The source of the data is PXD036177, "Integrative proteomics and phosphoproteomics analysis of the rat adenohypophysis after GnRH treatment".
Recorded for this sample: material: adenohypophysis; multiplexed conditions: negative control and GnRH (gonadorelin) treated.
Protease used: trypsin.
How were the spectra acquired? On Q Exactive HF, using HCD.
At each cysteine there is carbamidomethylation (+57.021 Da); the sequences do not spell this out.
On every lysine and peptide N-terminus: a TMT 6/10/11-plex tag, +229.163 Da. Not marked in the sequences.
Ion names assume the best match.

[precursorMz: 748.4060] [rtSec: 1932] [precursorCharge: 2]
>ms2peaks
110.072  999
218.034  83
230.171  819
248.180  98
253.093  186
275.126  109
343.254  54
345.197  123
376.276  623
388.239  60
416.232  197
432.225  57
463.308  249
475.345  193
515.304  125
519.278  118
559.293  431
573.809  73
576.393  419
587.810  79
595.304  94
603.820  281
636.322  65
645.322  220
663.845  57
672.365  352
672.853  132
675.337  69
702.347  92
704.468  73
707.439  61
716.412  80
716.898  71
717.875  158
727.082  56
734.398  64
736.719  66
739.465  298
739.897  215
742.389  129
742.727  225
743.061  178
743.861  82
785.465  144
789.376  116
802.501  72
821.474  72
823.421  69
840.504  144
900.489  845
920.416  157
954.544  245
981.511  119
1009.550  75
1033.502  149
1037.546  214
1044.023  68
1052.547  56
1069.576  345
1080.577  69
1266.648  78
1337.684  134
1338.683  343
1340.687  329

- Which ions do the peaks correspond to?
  {"376.276": "y1+ +K", "463.308": "y2+ +S", "576.393": "y3+ +I", "707.439": "y4+ +M", "821.474": "y5+ +N", "981.511": "y6+ +C", "1080.577": "y7+ +V", "416.232": "b2+ +GE", "515.304": "b3+ +V", "675.337": "b4+ +C", "789.376": "b5+ +N", "920.416": "b6+ +M", "1033.502": "b7+ +I", "388.239": "a2+", "739.897": "prec-NH3++", "230.171": "cleaved tag"}

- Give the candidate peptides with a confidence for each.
  GEVCNMISK (0.99)

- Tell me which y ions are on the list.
  y1, y2, y3, y4, y5, y6 and y7.

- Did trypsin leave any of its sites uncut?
  No missed sites.

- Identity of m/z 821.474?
  The signal at m/z 821.474 corresponds to y5+, namely the last 5 residues (NMISK), charge 1+.

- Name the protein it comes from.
  Centromere/kinetochore protein zw10 homolog (Zw10, Q4V8C2), residues 36 to 44.